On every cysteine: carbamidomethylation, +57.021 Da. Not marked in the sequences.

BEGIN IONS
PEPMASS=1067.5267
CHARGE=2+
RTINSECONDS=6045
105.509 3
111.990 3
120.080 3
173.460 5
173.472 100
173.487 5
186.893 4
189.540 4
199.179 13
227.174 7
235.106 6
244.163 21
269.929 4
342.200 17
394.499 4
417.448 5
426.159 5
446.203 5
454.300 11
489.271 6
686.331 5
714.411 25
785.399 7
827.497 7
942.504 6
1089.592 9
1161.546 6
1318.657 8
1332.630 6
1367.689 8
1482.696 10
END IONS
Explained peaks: y2 at 244.163, y4 at 454.300, y6 at 714.411, y7 at 827.497, y9 at 1089.592, y11 at 1367.689, y12 at 1482.696, b2 at 227.174, b3 at 342.200, b4 at 489.271, a2 at 199.179, Imm-F at 120.080
Potential peptides:
1. LLDFYDDYFDIPYPLPK	99%
Modifications: none
Formula: C106H144N18O29
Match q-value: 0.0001
Order taken from the database: D7-Y8, F9-D10, P12-Y13, P14-L15, P16-K17

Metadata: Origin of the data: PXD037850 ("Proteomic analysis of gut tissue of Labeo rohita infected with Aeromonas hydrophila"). The sample was obtained from Labeo rohita. Experimental condition: material: intestine tissue; treatment: vehicle (PBS injection); time: 48 hours post infection. The enzyme used for digestion was trypsin. Which instrument and fragmentation? Orbitrap Fusion and HCD.